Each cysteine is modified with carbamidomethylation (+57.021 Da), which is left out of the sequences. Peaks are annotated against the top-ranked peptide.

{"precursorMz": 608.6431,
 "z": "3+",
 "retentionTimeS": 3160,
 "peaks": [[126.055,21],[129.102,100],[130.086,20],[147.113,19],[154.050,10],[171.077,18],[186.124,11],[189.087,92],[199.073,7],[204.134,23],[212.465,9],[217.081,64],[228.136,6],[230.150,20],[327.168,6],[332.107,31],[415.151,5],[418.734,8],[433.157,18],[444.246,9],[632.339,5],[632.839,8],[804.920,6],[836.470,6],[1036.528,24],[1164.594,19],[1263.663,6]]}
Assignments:
147.113 y(1) +K
204.134 y(2) +G
836.470 y(7)
418.734 y(7)^2
1036.528 y(9) +AE
1164.594 y(10) +Q
1263.663 y(11) +V
632.339 y(11)^2
217.081 b(2) +SE
332.107 b(3) +D
433.157 b(4) +T
129.102 y(1)-18
130.086 y(1)-17
186.124 y(2)-18
199.073 b(2)-18
415.151 b(4)-18
189.087 a(2)
228.136 internal VQ
230.150 internal TK
444.246 internal DTKV
Peptide: SEDTKVQAELRESFGK - 99%
Mods: none
Mass error: +0.7 ppm
Matched intensity: 86%
Residues whose order the peaks leave open: S1-E2, A8-E9, L10-F14

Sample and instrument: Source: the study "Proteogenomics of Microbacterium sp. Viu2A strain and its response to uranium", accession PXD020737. organism=Microbacterium sp. Experimental condition: strain: Viu2A. Protein digestion was performed with trypsin. Instrument for these spectra: Q Exactive HF.